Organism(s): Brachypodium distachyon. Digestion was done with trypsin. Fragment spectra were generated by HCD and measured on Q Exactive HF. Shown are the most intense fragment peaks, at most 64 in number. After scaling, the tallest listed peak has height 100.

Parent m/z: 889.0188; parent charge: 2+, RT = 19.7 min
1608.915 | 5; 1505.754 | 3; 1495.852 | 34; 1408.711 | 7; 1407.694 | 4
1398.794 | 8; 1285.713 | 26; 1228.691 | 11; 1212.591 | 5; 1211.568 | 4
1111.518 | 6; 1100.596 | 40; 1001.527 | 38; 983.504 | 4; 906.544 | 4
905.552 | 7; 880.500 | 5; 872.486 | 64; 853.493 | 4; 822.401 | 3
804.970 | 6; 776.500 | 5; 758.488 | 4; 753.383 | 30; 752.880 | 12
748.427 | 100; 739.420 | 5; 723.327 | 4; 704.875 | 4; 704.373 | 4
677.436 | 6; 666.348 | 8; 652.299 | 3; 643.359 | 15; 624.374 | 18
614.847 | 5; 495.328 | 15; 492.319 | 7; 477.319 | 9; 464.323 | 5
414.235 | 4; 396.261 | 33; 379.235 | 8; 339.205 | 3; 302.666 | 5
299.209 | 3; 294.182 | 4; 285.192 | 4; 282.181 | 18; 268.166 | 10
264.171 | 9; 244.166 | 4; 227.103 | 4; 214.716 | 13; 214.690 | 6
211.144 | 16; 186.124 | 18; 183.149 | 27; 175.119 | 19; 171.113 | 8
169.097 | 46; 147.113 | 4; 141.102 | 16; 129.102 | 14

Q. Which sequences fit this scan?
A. APIPIGKVEPATSIVER
Match confidence: near certain, 99%
Other possibilities: n/a

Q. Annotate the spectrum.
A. 748.427 y14++, 872.486 y8, 169.097 b2, 1100.596 y10, 1001.527 y9, 1495.852 y14, 396.261 internal-PIGK, 183.149 internal-PI-CO, 1285.713 y12, 175.119 y1, 186.124 internal-GK, 282.181 b3, 624.374 internal-PIGKVE, 211.144 internal-PI, 141.102 a2, 495.328 internal-PIGKV, 643.359 y12++, 1228.691 y11, 268.166 internal-PIG, 264.171 b3-H2O, 379.235 b4, 1398.794 y13, 171.113 internal-IG, 492.319 b5, 905.552 b9, 804.970 y15++, 677.436 b7, 739.420 y14-H2O++, 464.323 a5, 614.847 y11++, 776.500 b8, 880.500 precursor-NH3++, 414.235 internal-GKVE, 285.192 internal-GKV, 227.103 internal-EP, 758.488 b8-H2O, 853.493 y16++, 299.209 internal-IGK

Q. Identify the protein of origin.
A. glutamate synthase (ferredoxin) (LOC100827937, I1GRK9), residues 938 to 954.

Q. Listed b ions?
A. b2, b3, b4, b5, b7, b8 and b9.